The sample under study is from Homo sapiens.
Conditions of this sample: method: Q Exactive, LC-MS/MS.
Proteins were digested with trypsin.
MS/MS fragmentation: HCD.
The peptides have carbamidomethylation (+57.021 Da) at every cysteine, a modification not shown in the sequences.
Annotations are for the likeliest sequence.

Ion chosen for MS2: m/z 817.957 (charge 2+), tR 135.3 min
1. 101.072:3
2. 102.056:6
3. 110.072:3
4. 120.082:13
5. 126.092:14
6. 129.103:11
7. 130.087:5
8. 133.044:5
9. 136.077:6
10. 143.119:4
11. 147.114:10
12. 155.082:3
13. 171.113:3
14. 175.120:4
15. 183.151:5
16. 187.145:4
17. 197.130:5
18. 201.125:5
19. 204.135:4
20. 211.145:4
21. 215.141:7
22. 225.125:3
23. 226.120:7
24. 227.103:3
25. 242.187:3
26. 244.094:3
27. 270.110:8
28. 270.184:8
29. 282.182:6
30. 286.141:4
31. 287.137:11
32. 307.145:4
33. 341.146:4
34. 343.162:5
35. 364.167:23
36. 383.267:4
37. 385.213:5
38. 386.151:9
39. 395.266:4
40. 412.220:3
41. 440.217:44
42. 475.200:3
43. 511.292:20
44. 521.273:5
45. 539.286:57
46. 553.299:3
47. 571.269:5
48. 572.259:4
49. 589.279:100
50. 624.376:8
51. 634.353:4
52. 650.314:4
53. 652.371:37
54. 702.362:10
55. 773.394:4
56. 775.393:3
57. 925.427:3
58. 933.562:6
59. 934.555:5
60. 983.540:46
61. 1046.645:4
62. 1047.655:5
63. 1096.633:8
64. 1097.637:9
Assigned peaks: 589.28 y5, 539.29 b5, 983.54 y9, 440.22 b4, 652.37 b6, 364.17 y3, 511.29 a5, 129.10 y1-H2O, 147.11 y1, 702.36 y6, 386.15 internal PQC, 1097.64 y10 iso1, 624.38 a6, 1096.63 y10, 226.12 internal PQ, 282.18 internal PLA, 521.27 b5-H2O, 133.04 imm. C(cam), 130.09 y1-NH3, 183.15 internal IP-CO, 204.14 y2, 211.15 internal IP, 634.35 b6-H2O, 773.39 y7, 395.27 internal IPLA, 572.26 y5-NH3, 412.22 a4, 475.20 y4-NH3, 101.07 imm. Q
Proposed peptides:
1) [Acetyl]-PGDKVIPLAIPQCGK, probability 0.95
Mods: acetylation on the N-terminus
Formula: C73H123N19O21S
Calculated mass: 1633.8862 Da
Intensity explained: 72%
Protein match: Alcohol dehydrogenase 1A (ADH1A, P07327)
Protein positions: 86-100
Protein's organism: Homo sapiens
Observed mass: 1633.899 Da